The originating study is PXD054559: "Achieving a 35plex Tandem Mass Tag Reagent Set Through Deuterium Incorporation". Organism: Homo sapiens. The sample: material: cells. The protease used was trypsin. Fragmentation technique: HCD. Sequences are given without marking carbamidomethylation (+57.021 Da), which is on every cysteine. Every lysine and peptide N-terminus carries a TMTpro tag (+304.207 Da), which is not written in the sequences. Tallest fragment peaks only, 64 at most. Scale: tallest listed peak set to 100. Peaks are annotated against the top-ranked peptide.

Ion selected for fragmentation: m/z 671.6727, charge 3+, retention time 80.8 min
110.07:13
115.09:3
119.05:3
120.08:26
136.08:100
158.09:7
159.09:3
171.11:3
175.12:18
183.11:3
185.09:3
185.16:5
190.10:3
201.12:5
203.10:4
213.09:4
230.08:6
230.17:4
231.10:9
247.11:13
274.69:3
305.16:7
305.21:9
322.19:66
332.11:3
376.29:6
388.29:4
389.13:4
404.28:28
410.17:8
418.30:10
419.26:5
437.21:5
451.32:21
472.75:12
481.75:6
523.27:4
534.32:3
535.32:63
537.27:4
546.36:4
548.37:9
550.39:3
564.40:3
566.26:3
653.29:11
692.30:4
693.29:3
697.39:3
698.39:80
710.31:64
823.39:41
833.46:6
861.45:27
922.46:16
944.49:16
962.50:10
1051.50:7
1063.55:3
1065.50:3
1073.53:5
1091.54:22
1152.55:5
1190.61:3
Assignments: {"y_1+ +R": 175.12, "y_2+ +F": 322.19, "y_3+ +D": 437.21, "y_4+ +E": 566.26, "y_5+ +S": 653.29, "y_6+ +G": 710.31, "y_7+ +I": 823.39, "y_8+ +V": 922.46, "y_9+ +E": 1051.50, "y_10+ +T": 1152.55, "b_1+ +V": 404.28, "b_2+ +M": 535.32, "b_3+ +Y": 698.39, "b_4+ +Y": 861.45, "b_5+ +T": 962.50, "b_6+ +E": 1091.54, "b_7+ +V": 1190.61, "y_1-NH3+": 158.09, "y_2-NH3+": 305.16, "y_6-H2O+": 692.30, "y_6-NH3+": 693.29, "b_5-H2O+": 944.49, "b_6-H2O+": 1073.53, "a_1+": 376.29, "a_4+": 833.46, "a_6+": 1063.55, "IG internal": 171.11, "TE-CO internal": 203.10, "TE-H2O internal": 213.09, "TE internal": 231.10, "SED internal": 332.11, "GSED internal": 389.13, "Imm-F": 120.08, "Imm-Y": 136.08, "tag ion": 305.21}
Peptide matches: {"VMYYTEVIGSEDFR": "99%"}
Modified residues: only the fixed ones
Molecular formula: C85[13C]7H138N18[15N]2O28S
Share of listed intensity explained: 80%
Cleavages seen: 13 of 13
Protein: SEC14-like protein 1 (SEC14L1, Q92503)
Protein positions: 668-681
Neutral mass: 2011.996 Da
Residues the ladder does not order: none